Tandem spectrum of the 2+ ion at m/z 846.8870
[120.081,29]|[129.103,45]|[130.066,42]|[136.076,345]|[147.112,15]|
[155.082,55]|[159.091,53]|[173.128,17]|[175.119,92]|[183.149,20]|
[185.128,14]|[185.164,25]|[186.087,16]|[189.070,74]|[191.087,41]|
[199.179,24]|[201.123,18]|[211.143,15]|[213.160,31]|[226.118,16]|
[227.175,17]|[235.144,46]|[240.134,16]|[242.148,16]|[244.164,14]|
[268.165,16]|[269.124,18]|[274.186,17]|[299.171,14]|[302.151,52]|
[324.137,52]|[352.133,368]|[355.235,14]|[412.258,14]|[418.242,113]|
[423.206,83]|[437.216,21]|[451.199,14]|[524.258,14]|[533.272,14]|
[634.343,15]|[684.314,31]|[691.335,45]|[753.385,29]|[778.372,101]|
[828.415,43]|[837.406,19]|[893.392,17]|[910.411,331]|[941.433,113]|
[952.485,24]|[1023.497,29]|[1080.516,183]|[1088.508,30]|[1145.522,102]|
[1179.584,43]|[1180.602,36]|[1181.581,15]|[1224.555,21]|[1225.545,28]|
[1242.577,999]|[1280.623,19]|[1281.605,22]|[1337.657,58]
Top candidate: MGYVPGFYSSADSGVR
How sure: 99%
Mods: none | Molecular formula: C75H109N19O24S | Error: -1.1 ppm | Matched intensity: 64% | Bonds covered: 12 of 15 | Organism: Streptomyces rimosus | Measured neutral mass: 1691.759 Da | Residues whose order the peaks leave open: M1-G2, S10-A11, S13-G14
Assigned peaks:
[120.081,29] imm. F|[129.103,45] none|[130.066,42] none|[136.076,345] imm. Y|[147.112,15] none|
[155.082,55] int PG|[159.091,53] none|[173.128,17] none|[175.119,92] y1|[183.149,20] none|
[185.128,14] none|[185.164,25] none|[186.087,16] none|[189.070,74] b2|[191.087,41] none|
[199.179,24] none|[201.123,18] none|[211.143,15] none|[213.160,31] none|[226.118,16] none|
[227.175,17] none|[235.144,46] none|[240.134,16] none|[242.148,16] none|[244.164,14] none|
[268.165,16] none|[269.124,18] none|[274.186,17] y2|[299.171,14] none|[302.151,52] int PGF|
[324.137,52] a3|[352.133,368] b3|[355.235,14] none|[412.258,14] none|[418.242,113] y4|
[423.206,83] a4|[437.216,21] none|[451.199,14] b4|[524.258,14] none|[533.272,14] y5|
[634.343,15] none|[684.314,31] none|[691.335,45] y7|[753.385,29] none|[778.372,101] y8|
[828.415,43] none|[837.406,19] none|[893.392,17] none|[910.411,331] none|[941.433,113] y9|
[952.485,24] none|[1023.497,29] none|[1080.516,183] none|[1088.508,30] y10|[1145.522,102] y11|
[1179.584,43] none|[1180.602,36] none|[1181.581,15] none|[1224.555,21] y12-H2O|[1225.545,28] y12-NH3|
[1242.577,999] y12|[1280.623,19] none|[1281.605,22] none|[1337.657,58] none

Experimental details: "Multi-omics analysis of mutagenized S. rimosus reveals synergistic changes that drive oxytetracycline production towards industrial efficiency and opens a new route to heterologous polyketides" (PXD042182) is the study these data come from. Source organism: Streptomyces rimosus subsp. rimosus. The sample: material: cells. The digestion used trypsin. These spectra were measured on Q Exactive HF. The peak lists were processed by MaxQuant, which moves fragments of known charge to their 1+ m/z.